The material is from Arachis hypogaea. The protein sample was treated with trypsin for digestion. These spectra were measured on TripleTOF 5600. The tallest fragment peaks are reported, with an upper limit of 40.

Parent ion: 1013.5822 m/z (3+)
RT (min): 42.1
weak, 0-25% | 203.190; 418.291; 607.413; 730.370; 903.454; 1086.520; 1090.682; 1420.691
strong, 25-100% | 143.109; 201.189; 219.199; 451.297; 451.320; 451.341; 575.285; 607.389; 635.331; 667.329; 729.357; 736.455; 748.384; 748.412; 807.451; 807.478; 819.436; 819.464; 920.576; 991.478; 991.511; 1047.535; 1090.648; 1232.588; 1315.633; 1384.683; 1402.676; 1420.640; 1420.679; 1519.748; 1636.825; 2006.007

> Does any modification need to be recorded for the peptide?
The answer is yes: an iTRAQ 8-plex tag on the N-terminus and an iTRAQ 8-plex tag on K25.

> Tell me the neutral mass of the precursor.
Computed: 3037.725 Da. Method: (m/z − 1.00728) × 3.

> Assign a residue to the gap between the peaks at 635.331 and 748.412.
The separation is 113.081, consistent with leucine or isoleucine (L/I) at residue mass 113.084.

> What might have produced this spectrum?
(+304.21)-TNDLAGDGTTTSVVLAQGLIAEGVK(+304.21)
ID confidence: 99%
Other candidates: none found

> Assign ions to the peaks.
y1 at 451.320 | y3 at 607.413 | y4 at 736.455 | y5 at 807.478 | y6 at 920.576 | y8 at 1090.682 | b3 at 635.331 | b4 at 748.412 | b5 at 819.464 | b7 at 991.511 | b14 at 1636.825 | b18 at 2006.007 | b10-H2O at 1232.588 | b12-H2O at 1420.691 | b13-H2O at 1519.748

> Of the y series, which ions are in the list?
y1, y3, y4, y5, y6 and y8.